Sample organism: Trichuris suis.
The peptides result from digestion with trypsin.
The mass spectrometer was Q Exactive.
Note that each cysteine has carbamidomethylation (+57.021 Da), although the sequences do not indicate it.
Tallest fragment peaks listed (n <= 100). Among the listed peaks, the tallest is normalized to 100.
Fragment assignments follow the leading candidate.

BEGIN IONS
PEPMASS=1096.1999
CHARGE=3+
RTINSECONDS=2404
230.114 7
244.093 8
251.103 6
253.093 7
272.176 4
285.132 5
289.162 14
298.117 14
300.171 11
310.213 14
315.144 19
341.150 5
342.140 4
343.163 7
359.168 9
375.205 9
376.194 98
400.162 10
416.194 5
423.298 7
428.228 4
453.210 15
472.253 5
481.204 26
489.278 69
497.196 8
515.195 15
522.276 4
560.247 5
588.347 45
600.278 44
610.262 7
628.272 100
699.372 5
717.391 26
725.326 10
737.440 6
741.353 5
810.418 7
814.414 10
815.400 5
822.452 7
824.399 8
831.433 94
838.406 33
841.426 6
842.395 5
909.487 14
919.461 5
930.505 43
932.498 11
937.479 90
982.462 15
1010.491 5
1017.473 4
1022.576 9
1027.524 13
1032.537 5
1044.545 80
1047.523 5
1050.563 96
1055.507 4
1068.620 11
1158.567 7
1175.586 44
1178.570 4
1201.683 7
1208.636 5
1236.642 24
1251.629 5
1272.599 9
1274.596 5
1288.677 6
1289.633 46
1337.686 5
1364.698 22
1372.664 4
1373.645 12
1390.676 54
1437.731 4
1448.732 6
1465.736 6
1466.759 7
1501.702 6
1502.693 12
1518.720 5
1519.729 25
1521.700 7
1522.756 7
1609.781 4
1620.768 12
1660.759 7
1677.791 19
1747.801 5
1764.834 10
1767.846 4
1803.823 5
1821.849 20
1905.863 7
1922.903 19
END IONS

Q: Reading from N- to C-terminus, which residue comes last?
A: That is arginine (R).

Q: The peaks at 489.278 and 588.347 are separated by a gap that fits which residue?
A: A gap of 99.069 fits valine (V), residue mass 99.068.

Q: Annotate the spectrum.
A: b5+ 628.272, y3+ 376.194, b9+ 1050.563, y7+ 831.433, b8+ 937.479, y9+ 1044.545, y4+ 489.278, y12+ 1390.676, y11+ 1289.633, y5+ 588.347, a5+ 600.278, y10+ 1175.586, y8+ 930.505, b7+ 838.406, b4+ 481.204, y6+ 717.391, y13+ 1519.729, b10+ 1236.642, b11+ 1364.698, y17+ 1821.849, y18+ 1922.903, int(WQ) 315.144, y15+ 1677.791, a4+ 453.210, y2+ 289.162, int(PLV) 310.213, a8+ 909.487, y9-NH3+ 1027.524, y14+ 1620.768, y13-NH3+ 1502.693, y12-NH3+ 1373.645, int(IW) 300.171, b6+ 725.326, int(DHF) 400.162, y7-NH3+ 814.414, y16+ 1764.834, y11-NH3+ 1272.599, y3-NH3+ 359.168, int(NE) 244.093, int(QT) 230.114, b13+ 1522.756, y18-NH3+ 1905.863, int(PLVI) 423.298, b5-H2O+ 610.262, y15-NH3+ 1660.759, y10-NH3+ 1158.567, int(VNE) 343.163, a7+ 810.418, int(DH) 253.093, b12+ 1465.736, int(PLVIWQ) 737.440, b12-NH3+ 1448.732, y13-H2O+ 1501.702, int(HF) 285.132, y17-H2O+ 1803.823, b8-H2O+ 919.461, y4-NH3+ 472.253, int(WQT) 416.194, y16-NH3+ 1747.801, y6-H2O+ 699.372, int(IWQ) 428.228, y12-H2O+ 1372.664, int(IW-CO) 272.176, y19-NH3++ 1017.473

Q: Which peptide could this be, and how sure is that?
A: LDDHFPLVIWQTGSGTQ[+0.9840]TNMNVNEVISNR
Probability correct: 99%
Lower-ranked matches: nothing close

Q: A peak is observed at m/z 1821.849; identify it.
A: The ion y17+ accounts for m/z 1821.849: the last 17 residues (GSGTQTNMNVNEVISNR), charge 1+.

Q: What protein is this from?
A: fumarate hydratase (M513_11547, A0A085LRI7), residues 1213 to 1241 (not unique: other genes encoding it, 1).